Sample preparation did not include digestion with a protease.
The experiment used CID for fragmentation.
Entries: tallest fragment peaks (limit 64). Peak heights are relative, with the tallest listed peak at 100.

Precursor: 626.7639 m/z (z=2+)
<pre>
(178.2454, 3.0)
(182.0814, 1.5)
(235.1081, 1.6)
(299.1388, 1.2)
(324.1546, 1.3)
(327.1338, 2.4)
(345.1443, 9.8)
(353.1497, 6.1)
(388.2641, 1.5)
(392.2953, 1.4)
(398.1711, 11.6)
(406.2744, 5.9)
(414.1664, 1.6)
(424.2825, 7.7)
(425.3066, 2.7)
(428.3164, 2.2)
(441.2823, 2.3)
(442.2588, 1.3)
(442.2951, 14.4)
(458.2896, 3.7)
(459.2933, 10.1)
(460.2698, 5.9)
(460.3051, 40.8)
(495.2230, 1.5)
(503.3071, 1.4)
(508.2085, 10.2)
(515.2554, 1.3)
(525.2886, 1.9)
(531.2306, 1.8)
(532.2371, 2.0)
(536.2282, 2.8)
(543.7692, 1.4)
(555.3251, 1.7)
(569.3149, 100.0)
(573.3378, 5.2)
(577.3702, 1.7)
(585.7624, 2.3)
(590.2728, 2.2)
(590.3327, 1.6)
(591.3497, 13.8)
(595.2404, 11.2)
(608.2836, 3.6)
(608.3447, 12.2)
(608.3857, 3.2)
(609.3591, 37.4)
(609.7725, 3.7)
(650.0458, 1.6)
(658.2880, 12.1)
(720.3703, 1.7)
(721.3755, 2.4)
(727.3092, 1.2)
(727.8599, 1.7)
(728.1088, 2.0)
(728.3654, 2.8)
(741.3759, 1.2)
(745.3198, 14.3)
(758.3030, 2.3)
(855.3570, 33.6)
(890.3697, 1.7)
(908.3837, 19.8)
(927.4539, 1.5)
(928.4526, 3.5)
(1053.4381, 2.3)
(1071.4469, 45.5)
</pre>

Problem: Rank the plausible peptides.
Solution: YAYPYSYYY, 0.99

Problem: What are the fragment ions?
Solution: 182.0814 = y1, 345.1443 = y2, 508.2085 = y3, 595.2404 = y4, 758.3030 = y5, 855.3570 = y6, 235.1081 = b2, 398.1711 = b3, 495.2230 = b4, 658.2880 = b5, 745.3198 = b6, 908.3837 = b7, 1071.4469 = b8, 327.1338 = y2-H2O, 727.3092 = b6-H2O, 890.3697 = b7-H2O, 1053.4381 = b8-H2O, 414.1664 = internal-YSY
Probably mixed in: NRMEPLWTGF [z=2] - 324.1546 = y3, 720.3703 = y6, 741.3759 = b6, 927.4539 = b7